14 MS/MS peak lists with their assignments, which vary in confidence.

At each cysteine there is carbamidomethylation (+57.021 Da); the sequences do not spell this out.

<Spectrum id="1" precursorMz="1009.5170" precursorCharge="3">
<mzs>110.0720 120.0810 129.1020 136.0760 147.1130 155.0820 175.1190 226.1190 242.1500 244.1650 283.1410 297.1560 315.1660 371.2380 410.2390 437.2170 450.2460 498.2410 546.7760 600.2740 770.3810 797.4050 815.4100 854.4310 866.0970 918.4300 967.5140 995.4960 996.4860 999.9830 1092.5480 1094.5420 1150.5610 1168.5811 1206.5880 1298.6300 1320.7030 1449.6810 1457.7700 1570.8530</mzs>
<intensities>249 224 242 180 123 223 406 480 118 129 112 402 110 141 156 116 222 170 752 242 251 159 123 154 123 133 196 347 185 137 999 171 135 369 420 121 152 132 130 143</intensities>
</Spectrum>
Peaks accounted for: 175.12 y1; 437.22 y3; 600.27 y4; 770.38 y6; 995.50 y8; 498.24 y8++; 1092.55 y9; 546.78 y9++; 1206.59 y10; 371.24 b3; 797.41 b7; 854.43 b8; 967.51 b9; 1168.58 b12; 155.08 internal-PG; 226.12 internal-PQ; 242.15 internal-ALG; 283.14 internal-PQG; 297.16 internal-PGAA; 315.17 internal-IGGS; 410.24 internal-PGAAL; 120.08 immonium F; 136.08 immonium Y
Proposed sequence: TIRPDVDGIGGSPGAALGSVNPPQGLYFDR (prob. 0.90)
Modifications: none
Explained intensity: 72%
Backbone bonds with an ion: 12 of 29
Organism: Neurospora crassa

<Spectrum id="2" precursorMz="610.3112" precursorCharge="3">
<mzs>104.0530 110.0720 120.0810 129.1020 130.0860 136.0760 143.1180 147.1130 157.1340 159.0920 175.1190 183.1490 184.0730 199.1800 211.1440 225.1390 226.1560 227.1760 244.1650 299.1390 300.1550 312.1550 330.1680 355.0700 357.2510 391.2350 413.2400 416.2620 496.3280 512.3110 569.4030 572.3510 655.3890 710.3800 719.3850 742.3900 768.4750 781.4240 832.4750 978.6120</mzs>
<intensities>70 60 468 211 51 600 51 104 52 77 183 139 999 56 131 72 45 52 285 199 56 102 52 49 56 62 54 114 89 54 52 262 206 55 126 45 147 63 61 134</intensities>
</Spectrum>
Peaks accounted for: 175.12 y1; 416.26 y3; 572.35 y5; 719.39 y6; 832.48 y7; 655.39 y6-CH4SO; 768.48 y7-CH4SO; 978.61 y9-CH4SO; 299.14 a2; 312.16 internal-DTL-H2O; 330.17 internal-DTL; 104.05 immonium M; 136.08 immonium Y
Proposed sequence: YYDTLMPLLM[Oxidation]GVLQR (prob. 0.90)
Modifications: oxidation on M10
Explained intensity: 39%
Backbone bonds with an ion: 5 of 14
Organism: Neurospora crassa

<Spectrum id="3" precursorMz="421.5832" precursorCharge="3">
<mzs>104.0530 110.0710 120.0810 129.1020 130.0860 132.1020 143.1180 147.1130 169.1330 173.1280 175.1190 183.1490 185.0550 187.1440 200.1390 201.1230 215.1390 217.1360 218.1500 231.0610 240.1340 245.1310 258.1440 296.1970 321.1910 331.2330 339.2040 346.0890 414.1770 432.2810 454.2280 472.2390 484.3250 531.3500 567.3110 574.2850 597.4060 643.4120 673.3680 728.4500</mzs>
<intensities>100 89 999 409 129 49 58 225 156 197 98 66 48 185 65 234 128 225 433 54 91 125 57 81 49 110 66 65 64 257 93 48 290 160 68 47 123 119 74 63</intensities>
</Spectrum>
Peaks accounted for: 147.11 y1; 218.15 y2; 331.23 y3; 432.28 y4; 531.35 y5; 258.14 b2; 472.24 b4; 129.10 y1-H2O; 130.09 y1-NH3; 200.14 y2-H2O; 201.12 y2-NH3; 240.13 b2-H2O; 339.20 b3-H2O; 454.23 b4-H2O; 567.31 b5-H2O; 187.14 internal-TI-CO; 215.14 internal-TI; 120.08 immonium F
Proposed sequence: EKVDLFVTIAK (prob. 0.99)
Modifications: none
Explained intensity: 63%
Backbone bonds with an ion: 7 of 10
Organism: Neurospora crassa

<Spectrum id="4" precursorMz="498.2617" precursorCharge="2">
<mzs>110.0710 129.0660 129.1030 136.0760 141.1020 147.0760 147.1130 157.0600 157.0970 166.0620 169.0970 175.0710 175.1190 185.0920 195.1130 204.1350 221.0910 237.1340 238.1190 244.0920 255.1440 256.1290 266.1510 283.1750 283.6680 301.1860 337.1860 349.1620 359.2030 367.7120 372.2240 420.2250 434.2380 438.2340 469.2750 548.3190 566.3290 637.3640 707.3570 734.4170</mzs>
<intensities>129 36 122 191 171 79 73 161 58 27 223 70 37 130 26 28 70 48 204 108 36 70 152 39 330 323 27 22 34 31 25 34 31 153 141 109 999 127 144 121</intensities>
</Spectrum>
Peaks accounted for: 147.11 y1; 204.14 y2; 301.19 y3; 372.22 y4; 469.28 y5; 566.33 y6; 283.67 y6++; 637.36 y7; 734.42 y8; 367.71 y8++; 175.07 b2; 129.10 y1-H2O; 283.18 y3-H2O; 359.20 y8-NH3++; 157.06 b2-H2O; 244.09 b3-H2O; 147.08 a2; 141.10 internal-PA-CO; 157.10 internal-SP-CO; 169.10 internal-PA; 185.09 internal-SP; 195.11 internal-PP; 238.12 internal-SPA-H2O; 256.13 internal-SPA; 266.15 internal-PAP; 337.19 internal-APPA; 420.23 internal-PPAPG; 434.24 internal-PAPPA
Proposed sequence: SSSPAPPAPGK (prob. 0.99)
Modifications: none
Explained intensity: 80%
Backbone bonds with an ion: 9 of 10
Organism: Neurospora crassa

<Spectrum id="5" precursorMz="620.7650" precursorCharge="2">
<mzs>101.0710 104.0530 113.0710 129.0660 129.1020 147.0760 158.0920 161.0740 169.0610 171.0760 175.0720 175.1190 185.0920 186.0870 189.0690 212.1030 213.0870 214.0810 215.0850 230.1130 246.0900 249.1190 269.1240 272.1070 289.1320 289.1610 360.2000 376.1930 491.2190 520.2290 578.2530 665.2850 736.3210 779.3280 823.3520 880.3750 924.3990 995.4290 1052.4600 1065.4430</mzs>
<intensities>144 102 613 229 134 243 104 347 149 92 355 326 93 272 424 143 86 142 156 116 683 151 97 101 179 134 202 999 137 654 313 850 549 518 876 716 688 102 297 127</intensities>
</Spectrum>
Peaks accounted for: 175.12 y1; 376.19 y4; 491.22 y5; 578.25 y6; 665.29 y7; 736.32 y8; 823.35 y9; 924.40 y10; 995.43 y11; 1052.46 y12; 189.07 b2; 246.09 b3; 158.09 y1-NH3; 161.07 a2; 101.07 internal-GA-CO; 129.07 internal-GA; 147.08 internal-SS-CO; 175.07 internal-SS; 212.10 internal-GAT-H2O; 230.11 internal-GAT; 104.05 immonium M
Proposed sequence: GMGATSASSDGSGR (prob. 0.99)
Modifications: none
Explained intensity: 63%
Backbone bonds with an ion: 10 of 13
Organism: Neurospora crassa

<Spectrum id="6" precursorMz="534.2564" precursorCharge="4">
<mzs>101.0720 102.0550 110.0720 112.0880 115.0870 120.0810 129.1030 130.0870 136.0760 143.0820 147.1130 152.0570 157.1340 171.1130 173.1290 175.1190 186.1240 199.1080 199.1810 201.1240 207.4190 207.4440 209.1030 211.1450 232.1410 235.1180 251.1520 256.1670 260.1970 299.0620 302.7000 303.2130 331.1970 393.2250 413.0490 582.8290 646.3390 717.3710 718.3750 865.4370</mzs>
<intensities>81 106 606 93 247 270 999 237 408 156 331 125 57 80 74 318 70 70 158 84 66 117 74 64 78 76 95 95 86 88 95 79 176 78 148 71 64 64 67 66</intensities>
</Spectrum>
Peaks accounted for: 147.11 y1; 331.20 y3; 199.11 b2; 129.10 y1-H2O; 130.09 y1-NH3; 171.11 a2; 102.06 immonium E; 110.07 immonium H
Proposed sequence: TPGKSS[Phospho]PVKLPM[Oxidation]SEMHPSK (prob. 0.35); else TPGKSSPVKLPM[Oxidation]S[Phospho]EMHPSK (prob. 0.10); else TPGKS[Phospho]SPVKLPM[Oxidation]SEMHPSK (prob. 0.05)
These differ only in where the modification sits.

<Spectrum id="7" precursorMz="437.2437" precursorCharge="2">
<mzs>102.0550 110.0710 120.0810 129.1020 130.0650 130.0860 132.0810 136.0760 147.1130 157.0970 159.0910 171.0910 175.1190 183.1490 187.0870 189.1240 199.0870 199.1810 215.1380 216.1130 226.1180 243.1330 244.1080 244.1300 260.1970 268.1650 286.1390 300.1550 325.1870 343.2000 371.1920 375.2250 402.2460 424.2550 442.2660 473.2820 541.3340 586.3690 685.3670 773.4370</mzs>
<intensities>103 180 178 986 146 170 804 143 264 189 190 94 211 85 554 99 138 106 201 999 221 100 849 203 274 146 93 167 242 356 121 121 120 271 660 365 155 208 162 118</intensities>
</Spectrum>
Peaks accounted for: 189.12 y2; 244.11 b2; 685.37 b6; 216.11 a2; 343.20 internal-VDK; 442.27 internal-VDKV; 159.09 immonium W
Proposed sequence: GWVDKVVA (prob. 0.90)
Modifications: none
Explained intensity: 31%
Backbone bonds with an ion: 2 of 7
Organism: Neurospora crassa

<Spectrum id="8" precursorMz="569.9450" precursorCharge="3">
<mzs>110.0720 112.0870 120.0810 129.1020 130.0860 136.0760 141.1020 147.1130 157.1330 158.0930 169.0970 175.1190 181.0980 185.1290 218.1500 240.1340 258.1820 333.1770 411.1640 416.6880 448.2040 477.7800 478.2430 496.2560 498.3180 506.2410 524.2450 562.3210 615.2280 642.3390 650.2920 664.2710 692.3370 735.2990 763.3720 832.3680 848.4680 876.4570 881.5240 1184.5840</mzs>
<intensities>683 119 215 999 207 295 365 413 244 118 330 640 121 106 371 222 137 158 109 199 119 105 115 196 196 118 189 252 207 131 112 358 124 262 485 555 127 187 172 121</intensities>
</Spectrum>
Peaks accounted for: 147.11 y1; 218.15 y2; 333.18 y3; 448.20 y4; 832.37 y8; 416.69 y8++; 1184.58 y12; 185.13 b2; 524.25 b5; 692.34 b7; 763.37 b8; 876.46 b9; 129.10 y1-H2O; 130.09 y1-NH3; 506.24 b5-H2O; 157.13 a2; 848.47 a9; 141.10 internal-PA-CO; 169.10 internal-PA; 240.13 internal-PAA; 411.16 internal-ADSH; 615.23 internal-PASEDD; 110.07 immonium H
Proposed sequence: LADSHPAALPASEDDAK (prob. 0.99)
Modifications: none
Explained intensity: 65%
Backbone bonds with an ion: 9 of 16
Organism: Neurospora crassa

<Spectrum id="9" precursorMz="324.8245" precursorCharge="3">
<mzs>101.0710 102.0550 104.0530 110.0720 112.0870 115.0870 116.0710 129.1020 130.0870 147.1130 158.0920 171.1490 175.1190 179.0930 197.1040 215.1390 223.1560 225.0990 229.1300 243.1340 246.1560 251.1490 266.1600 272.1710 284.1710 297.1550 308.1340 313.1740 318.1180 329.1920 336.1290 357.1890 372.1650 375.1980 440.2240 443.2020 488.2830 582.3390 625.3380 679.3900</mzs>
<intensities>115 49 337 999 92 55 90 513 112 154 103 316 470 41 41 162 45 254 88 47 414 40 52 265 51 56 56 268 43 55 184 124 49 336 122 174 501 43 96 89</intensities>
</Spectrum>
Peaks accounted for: 175.12 y1; 246.16 y2; 375.20 y3; 488.28 y4; 625.34 y5; 313.17 y5++; 158.09 y1-NH3; 229.13 y2-NH3; 357.19 y3-H2O; 197.10 internal-SH-CO; 215.14 internal-LE-CO; 223.16 internal-HL-CO; 225.10 internal-SH; 243.13 internal-LE; 251.15 internal-HL; 102.06 immonium E; 104.05 immonium M; 110.07 immonium H; 112.09 immonium R-NH3
Proposed sequence: MESHLEAR (prob. 0.99)
Modifications: none
Explained intensity: 63%
Backbone bonds with an ion: 5 of 7
Organism: Neurospora crassa

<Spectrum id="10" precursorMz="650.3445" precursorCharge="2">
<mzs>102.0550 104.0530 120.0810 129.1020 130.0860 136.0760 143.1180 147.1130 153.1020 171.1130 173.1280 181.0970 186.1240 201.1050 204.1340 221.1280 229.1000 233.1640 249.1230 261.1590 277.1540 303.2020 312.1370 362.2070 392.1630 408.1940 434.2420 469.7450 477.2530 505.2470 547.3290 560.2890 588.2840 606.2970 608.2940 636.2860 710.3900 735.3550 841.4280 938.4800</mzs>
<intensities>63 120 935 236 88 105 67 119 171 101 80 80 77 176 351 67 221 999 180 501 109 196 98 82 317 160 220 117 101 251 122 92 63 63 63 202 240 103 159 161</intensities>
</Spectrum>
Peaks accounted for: 147.11 y1; 204.13 y2; 303.20 y3; 434.24 y4; 547.33 y5; 710.39 y6; 841.43 y7; 938.48 y8; 469.75 y8++; 261.16 b2; 362.21 b3; 129.10 y1-H2O; 130.09 y1-NH3; 186.12 y2-H2O; 735.36 b6-H2O; 233.16 a2; 201.11 internal-PM-CO; 221.13 internal-FT-CO; 229.10 internal-PM; 249.12 internal-FT; 277.15 internal-YL; 392.16 internal-PMY; 408.19 internal-MYL; 505.25 internal-PMYL; 636.29 internal-PMYLM; 104.05 immonium M; 120.08 immonium F; 136.08 immonium Y
Proposed sequence: LFTPMYLMVGK (prob. 0.99)
Modifications: none
Explained intensity: 86%
Backbone bonds with an ion: 9 of 10
Organism: Neurospora crassa

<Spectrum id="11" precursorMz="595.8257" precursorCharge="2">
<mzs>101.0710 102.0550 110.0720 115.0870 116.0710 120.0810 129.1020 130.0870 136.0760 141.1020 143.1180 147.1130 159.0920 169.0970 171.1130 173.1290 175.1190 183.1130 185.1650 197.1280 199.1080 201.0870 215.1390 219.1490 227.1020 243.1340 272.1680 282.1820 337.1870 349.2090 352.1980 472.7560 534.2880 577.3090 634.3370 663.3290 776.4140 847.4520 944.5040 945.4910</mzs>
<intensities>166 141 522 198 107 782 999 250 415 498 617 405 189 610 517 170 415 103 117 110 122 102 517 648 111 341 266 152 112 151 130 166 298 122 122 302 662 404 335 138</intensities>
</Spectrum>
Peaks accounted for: 147.11 y1; 349.21 y3; 534.29 y5; 663.33 y6; 776.41 y7; 847.45 y8; 944.50 y9; 472.76 y9++; 129.10 y1-H2O; 130.09 y1-NH3; 219.15 a2; 282.18 internal-PAL; 101.07 immonium Q; 102.06 immonium E; 120.08 immonium F
Proposed sequence: FVPALEGQTTK (prob. 0.99)
Modifications: none
Explained intensity: 47%
Backbone bonds with an ion: 7 of 10
Organism: Neurospora crassa

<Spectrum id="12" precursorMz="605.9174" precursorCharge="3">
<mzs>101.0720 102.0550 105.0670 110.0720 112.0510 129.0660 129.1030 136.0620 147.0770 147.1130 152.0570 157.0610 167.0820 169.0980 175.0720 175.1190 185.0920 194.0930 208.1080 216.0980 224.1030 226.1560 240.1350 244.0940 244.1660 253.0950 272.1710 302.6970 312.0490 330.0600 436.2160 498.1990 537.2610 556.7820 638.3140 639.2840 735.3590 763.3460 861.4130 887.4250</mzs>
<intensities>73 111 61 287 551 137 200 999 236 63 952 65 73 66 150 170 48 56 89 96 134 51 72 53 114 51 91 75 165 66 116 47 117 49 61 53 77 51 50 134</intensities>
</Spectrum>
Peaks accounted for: 175.12 y1; 436.22 y4; 537.26 y5; 638.31 y6; 735.36 y7; 175.07 b2; 157.06 b2-H2O; 244.09 b3-H2O; 147.08 a2; 102.06 immonium E; 110.07 immonium H
Proposed sequence: SSSGEDHLTS[Phospho]PTTSSSR (prob. 0.65); else SSSGEDHLT[Phospho]SPTTSSSR (prob. 0.15)
These differ only in where the modification sits.

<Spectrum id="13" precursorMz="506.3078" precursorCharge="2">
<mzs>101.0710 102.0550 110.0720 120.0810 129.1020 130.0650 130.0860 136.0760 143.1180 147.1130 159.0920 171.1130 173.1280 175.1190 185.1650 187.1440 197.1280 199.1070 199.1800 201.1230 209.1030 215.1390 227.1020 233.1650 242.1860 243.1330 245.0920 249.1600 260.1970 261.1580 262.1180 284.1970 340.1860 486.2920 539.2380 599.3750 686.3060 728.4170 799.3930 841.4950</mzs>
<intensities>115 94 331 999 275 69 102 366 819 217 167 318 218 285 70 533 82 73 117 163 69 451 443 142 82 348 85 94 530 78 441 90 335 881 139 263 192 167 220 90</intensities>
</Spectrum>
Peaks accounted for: 147.11 y1; 260.20 y2; 486.29 y4; 599.38 y5; 728.42 y6; 841.50 y7; 171.11 b2; 284.20 b3; 129.10 y1-H2O; 130.09 y1-NH3; 242.19 y2-H2O; 143.12 a2; 340.19 internal-EIP; 102.06 immonium E
Proposed sequence: GLLEIPELK (prob. 0.99)
Modifications: none
Explained intensity: 40%
Backbone bonds with an ion: 6 of 8
Organism: Neurospora crassa

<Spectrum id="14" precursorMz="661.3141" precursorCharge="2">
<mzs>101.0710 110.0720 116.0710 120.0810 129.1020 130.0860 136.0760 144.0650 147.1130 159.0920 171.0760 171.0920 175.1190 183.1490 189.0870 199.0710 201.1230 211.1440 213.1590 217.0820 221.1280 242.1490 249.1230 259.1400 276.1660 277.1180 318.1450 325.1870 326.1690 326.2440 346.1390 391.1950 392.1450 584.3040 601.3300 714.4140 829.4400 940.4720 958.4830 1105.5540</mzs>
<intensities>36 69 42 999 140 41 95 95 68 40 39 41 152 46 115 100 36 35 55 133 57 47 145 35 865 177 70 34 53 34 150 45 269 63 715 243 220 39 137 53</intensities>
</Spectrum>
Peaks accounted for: 175.12 y1; 276.17 y2; 391.20 y3; 601.33 y5; 714.41 y6; 829.44 y7; 958.48 y8; 1105.55 y9; 217.08 b2; 259.14 y2-NH3; 584.30 y5-NH3; 940.47 y8-H2O; 199.07 b2-H2O; 346.14 b3-H2O; 189.09 a2; 183.15 internal-IP-CO; 211.14 internal-IP; 221.13 internal-TF-CO; 249.12 internal-TF; 277.12 internal-FE; 326.17 internal-DIP; 392.15 internal-FED; 120.08 immonium F
Proposed sequence: DTFEDIPLDTR (prob. 0.99)
Modifications: none
Explained intensity: 83%
Backbone bonds with an ion: 8 of 10
Organism: Neurospora crassa

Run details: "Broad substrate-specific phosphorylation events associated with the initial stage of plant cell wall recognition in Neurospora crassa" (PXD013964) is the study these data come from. Source organism: Neurospora crassa. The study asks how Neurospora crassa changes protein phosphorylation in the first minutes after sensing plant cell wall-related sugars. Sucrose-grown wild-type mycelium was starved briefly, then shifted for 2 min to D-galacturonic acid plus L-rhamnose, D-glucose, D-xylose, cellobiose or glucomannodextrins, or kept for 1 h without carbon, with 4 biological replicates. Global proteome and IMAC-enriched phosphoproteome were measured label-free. The sample was digested using trypsin. The instrument used was Q Exactive.